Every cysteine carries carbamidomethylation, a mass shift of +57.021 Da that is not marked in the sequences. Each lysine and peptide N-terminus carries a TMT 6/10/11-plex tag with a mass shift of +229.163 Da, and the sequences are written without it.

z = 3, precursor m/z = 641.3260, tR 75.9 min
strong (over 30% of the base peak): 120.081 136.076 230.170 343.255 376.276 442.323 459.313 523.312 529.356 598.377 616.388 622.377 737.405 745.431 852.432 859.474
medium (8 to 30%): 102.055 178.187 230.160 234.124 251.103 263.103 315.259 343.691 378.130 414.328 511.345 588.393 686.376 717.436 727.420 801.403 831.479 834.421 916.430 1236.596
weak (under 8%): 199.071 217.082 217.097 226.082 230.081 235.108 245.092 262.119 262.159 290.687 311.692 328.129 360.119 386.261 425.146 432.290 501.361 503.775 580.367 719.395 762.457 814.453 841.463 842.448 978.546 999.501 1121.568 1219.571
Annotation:
- E immonium, 102.055
- F immonium, 120.081
- Y immonium, 136.076
- SE-H2O internal, 199.071
- SE internal, 217.082
- y2-CH4SO 2+, 230.160
- cleaved tag, 230.170
- NF-CO internal, 234.124
- FD-CO internal, 235.108
- NF internal, 262.119
- y2 2+, 262.159
- FD internal, 263.103
- y3-CH4SO 2+, 311.692
- a1, 315.259
- b1, 343.255
- y3 2+, 343.691
- y1, 376.276
- FDD internal, 378.130
- a2, 414.328
- b2, 442.323
- y2-CH4SO, 459.313
- a3, 501.361
- b3-H2O, 511.345
- y2, 523.312
- b3, 529.356
- a4, 588.393
- b4-H2O, 598.377
- b4, 616.388
- y3-CH4SO, 622.377
- y3, 686.376
- a5, 717.436
- b5-H2O, 727.420
- y4-CH4SO, 737.405
- b5, 745.431
- y4, 801.403
- a6, 831.479
- b6-H2O, 841.463
- b6-NH3, 842.448
- y5-CH4SO, 852.432
- b6, 859.474
- y5, 916.430
- y6-CH4SO, 999.501
- b8, 1121.568
- b9-NH3, 1219.571
- b9, 1236.596
Possible sequences:
1) LVSSENFDDYM(+15.99)K | 99%
PTMs: oxidation on M11; Molecular formula: C79[13C]8H134N16[15N]2O28S; Explained intensity: 91%; Precursor neutral mass: 1920.956 Da; Order not fixed by the main ion series: none

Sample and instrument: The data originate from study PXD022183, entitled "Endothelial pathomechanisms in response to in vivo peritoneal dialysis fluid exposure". Material from Homo sapiens was analysed. Proteins were cut into peptides with trypsin. Acquisition: HCD on Q Exactive.